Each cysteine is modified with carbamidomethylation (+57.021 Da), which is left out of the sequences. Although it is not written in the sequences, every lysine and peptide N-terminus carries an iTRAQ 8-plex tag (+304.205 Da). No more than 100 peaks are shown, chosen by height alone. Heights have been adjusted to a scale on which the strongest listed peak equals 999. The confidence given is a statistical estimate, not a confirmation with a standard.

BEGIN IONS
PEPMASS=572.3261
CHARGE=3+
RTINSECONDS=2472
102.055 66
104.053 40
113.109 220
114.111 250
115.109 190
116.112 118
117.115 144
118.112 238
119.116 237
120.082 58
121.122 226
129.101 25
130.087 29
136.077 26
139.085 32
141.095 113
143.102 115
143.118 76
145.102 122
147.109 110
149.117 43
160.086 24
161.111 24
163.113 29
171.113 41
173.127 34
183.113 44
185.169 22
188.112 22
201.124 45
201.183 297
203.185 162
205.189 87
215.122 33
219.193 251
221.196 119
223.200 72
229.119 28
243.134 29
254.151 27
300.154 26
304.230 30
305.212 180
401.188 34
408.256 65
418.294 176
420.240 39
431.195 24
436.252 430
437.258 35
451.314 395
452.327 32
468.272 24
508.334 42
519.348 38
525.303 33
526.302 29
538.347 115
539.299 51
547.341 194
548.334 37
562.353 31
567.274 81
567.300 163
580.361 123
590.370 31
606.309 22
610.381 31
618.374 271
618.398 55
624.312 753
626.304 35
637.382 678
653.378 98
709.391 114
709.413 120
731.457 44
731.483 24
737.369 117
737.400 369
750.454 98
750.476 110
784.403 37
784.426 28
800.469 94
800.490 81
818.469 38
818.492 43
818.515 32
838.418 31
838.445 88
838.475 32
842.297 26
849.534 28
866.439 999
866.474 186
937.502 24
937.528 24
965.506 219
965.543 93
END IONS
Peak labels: 451.314 (y_1 +K); 580.361 (y_2 +E); 637.382 (y_3 +G); 750.476 (y_4 +L); 849.534 (y_5 +V); 436.252 (b_1 +M); 567.300 (b_2 +M); 624.312 (b_3 +G); 737.400 (b_4 +L); 866.439 (b_5 +E); 965.506 (b_6 +V); 562.353 (y_2-H2O); 606.309 (b_3-H2O); 408.256 (a_1); 539.299 (a_2); 838.445 (a_5); 143.118 (int GL-CO); 171.113 (int GL); 201.124 (int EV-CO); 229.119 (int EV); 243.134 (int LE); 300.154 (int GLE); 431.195 (int MGLE); 102.055 (immonium E); 104.053 (immonium M); 305.212 (tag ion); 113.109 (reporter); 114.111 (reporter); 115.109 (reporter); 116.112 (reporter); 117.115 (reporter); 118.112 (reporter); 119.116 (reporter); 121.122 (reporter); 437.258 (b_1 iso1)
Match: MMGLEVLGEK
Confidence: 99%
Modifications: only the fixed ones; Elemental formula: C61[13C]14H131N17[15N]2O21S2; Calculated monoisotopic mass: 1713.9619 Da; Precursor mass error: -3.1 ppm; Matched intensity: 59%; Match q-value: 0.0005; Observed mass: 1713.956 Da; Residues the ladder does not order: none
Probable co-eluting peptide: LEAISIMDSK/3 at m/z 572.33, with 538.347 (y_2); 547.341 (b_2); 618.374 (b_3); 653.378 (y_3); 731.457 (b_4); 818.492 (b_5)

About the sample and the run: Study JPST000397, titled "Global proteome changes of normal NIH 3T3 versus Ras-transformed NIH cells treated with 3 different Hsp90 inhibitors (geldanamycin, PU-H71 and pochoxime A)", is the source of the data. The sample comes from Mus musculus. Experimental condition: material: cultured fibroblast cells; time: 24 h treatment; medium: DMEM with 10% fetal bovine serum; mixed in run: normal NIH-3T3 and Ras-transformed NIH-3T3 cells treated with vehicle (DMSO), geldanamycin, PU-H71 or pochoxime A. Digestion: trypsin. Instrument | TripleTOF 5600.